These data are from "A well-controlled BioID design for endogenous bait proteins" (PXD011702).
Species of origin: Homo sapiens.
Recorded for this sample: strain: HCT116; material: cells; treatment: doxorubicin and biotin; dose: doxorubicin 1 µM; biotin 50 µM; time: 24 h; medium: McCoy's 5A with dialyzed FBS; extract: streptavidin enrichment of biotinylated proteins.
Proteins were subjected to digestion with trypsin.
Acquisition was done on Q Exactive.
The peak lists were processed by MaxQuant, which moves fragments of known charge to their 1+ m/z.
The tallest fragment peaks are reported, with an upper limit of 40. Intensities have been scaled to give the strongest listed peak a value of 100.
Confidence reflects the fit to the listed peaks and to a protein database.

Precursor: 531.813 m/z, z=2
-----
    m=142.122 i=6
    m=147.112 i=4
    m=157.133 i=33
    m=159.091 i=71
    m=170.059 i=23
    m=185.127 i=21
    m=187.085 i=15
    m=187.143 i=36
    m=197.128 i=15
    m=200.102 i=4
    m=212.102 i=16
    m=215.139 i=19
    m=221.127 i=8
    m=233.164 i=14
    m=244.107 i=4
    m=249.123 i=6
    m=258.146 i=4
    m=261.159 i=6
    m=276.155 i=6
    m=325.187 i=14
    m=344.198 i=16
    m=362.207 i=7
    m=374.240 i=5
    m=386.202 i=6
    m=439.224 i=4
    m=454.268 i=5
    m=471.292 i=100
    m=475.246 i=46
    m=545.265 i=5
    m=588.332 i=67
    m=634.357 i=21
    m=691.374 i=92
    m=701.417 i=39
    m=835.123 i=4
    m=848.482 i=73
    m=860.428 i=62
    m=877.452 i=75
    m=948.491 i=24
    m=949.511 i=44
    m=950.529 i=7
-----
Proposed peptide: ITFLIAQEK, 0.99
Modifications: none
Molecular formula: C50H83N11O14
From protein: Acetyl-CoA carboxylase 2 (ACACB, O00763)
Residues: 1461-1469
Precursor neutral mass: 1061.611 Da
Peak identities: 848.482 (y7); 588.332 (y5); 475.246 (y4); 701.417 (y6); 187.143 (a2); 215.139 (b2); 344.198 (b3-H2O); 197.128 (b2-H2O); 362.207 (b3); 386.202 (y3-H2O); 276.155 (y2); 374.240 (int FLI); 147.112 (y1); 258.146 (y2-H2O)